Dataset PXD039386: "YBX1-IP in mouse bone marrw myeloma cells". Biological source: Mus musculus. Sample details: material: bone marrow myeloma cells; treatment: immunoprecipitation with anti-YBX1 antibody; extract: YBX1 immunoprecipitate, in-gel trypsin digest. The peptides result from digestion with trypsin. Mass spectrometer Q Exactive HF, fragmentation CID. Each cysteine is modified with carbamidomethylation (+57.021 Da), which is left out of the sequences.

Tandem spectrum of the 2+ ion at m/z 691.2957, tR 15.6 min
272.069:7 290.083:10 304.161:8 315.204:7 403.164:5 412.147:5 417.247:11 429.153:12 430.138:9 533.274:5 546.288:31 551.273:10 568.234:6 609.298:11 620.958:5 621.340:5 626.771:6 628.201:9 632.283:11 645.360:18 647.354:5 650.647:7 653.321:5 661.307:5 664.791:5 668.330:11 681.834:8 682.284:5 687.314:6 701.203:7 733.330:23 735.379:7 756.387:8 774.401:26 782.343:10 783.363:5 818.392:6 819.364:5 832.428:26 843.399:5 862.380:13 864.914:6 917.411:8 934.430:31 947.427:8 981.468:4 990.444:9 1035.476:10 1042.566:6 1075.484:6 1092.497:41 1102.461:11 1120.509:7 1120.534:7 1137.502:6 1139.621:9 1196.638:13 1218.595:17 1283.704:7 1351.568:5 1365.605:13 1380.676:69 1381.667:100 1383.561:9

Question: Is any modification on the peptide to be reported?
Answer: The answer is no.

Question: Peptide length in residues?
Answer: It has 11 residues.

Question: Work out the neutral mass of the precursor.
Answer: The m/z less the proton mass (1.00728), all multiplied by 2, is 1380.577 Da.

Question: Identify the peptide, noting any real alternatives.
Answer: ECGTCEVELER
Match confidence: confident, 99%
Other possibilities: none found

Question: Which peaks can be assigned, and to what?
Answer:
ion	m/z
y9	1092.497
y4	546.288
y7	934.430
y6	774.401
y5	645.360
y3	417.247
b2	290.083
y8	1035.476
b4-H2O	430.138
y7-NH3	917.411
y6-H2O	756.387
y2	304.161
b2-H2O	272.069
y9-NH3	1075.484
y10++	626.771
p-H2O++	682.284

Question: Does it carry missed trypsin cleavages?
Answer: None were missed.

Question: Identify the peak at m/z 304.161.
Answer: m/z 304.161 is assigned as y2, that is, the last 2 residues (ER), charge 1+.